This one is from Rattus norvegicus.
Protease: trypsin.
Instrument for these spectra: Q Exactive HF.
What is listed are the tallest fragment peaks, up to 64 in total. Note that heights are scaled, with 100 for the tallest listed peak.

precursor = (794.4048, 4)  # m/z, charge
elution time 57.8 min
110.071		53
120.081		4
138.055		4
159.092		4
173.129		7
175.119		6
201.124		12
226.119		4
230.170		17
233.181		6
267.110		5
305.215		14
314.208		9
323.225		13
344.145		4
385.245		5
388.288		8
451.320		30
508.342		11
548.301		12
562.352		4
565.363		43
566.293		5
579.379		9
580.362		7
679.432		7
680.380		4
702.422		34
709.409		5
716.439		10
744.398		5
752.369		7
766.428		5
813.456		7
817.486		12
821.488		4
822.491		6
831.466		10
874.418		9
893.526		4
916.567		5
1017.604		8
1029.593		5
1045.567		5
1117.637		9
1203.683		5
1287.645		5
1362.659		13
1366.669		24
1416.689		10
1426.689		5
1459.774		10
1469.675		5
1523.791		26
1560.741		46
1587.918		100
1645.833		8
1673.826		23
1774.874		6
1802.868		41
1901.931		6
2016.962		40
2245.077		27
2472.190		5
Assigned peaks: imm H = 110.071, internal EH = 267.110, whole tag = 305.215, internal EVD = 344.145, y_1 = 451.320, y_2 = 508.342, b_3 = 548.301, y_3 = 565.363, y_4 = 702.422, b_5-NH3 = 744.398, b_12^2+ = 752.369, y_5-H2O = 813.456, y_5 = 831.466, y_7 = 1045.567, b_10 = 1287.645, b_24^2+ = 1362.659, b_11 = 1416.689, b_13 = 1560.741, a_14 = 1645.833, b_14 = 1673.826, a_15 = 1774.874, b_15 = 1802.868, b_16 = 1901.931, b_17 = 2016.962, b_19 = 2245.077
Ranked matches:
#1 (tmtpro)-AGDGRPC(cam)PTAESGIEVDIDVEHGGK(tmtpro) (confidence 99%)
Modifications: a TMTpro tag on the N-terminus, carbamidomethylation on C7 and a TMTpro tag on K25
Precursor error: -0.2 ppm
Intensity explained: 54%
Source protein: Isoform 2 of Sequestosome-1 (Sqstm1, O08623-2)
Order taken from the database: A1-D3, G4-A10